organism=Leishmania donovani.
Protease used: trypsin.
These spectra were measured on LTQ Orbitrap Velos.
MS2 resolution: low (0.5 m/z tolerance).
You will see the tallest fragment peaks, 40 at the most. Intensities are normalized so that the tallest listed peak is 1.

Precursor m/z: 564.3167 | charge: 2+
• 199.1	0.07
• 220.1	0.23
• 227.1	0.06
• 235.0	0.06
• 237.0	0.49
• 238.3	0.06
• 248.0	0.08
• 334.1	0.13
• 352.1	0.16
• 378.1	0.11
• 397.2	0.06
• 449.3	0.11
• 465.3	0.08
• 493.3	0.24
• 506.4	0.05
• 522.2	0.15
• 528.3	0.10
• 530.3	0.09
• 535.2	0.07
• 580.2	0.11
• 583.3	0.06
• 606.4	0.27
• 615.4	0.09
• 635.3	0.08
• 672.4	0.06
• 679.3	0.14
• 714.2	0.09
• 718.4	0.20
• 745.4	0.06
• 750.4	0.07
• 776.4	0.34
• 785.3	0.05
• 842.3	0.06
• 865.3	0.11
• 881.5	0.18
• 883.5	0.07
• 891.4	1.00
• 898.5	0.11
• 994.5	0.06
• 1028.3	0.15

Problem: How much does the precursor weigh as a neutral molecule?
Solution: The calculation (m/z − 1.00728) × 2 returns 1126.619 Da.

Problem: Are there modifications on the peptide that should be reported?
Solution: Modifications to report: none.

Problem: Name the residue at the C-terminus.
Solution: It is lysine (K).

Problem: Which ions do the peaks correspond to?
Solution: {"y4": 493.3, "y5": 606.4, "y7": 776.4, "y8": 891.4, "b2": 237.0, "b3": 352.1, "b5": 522.2, "b6": 635.3, "b2-17": 220.1, "b3-18": 334.1}

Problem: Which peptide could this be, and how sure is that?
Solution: VHDGIIFQAK, probability 99%

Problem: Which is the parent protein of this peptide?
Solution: Large ribosomal subunit protein uL5 (CGC20_15690, A0A3S5H5A8), residues 168 to 177.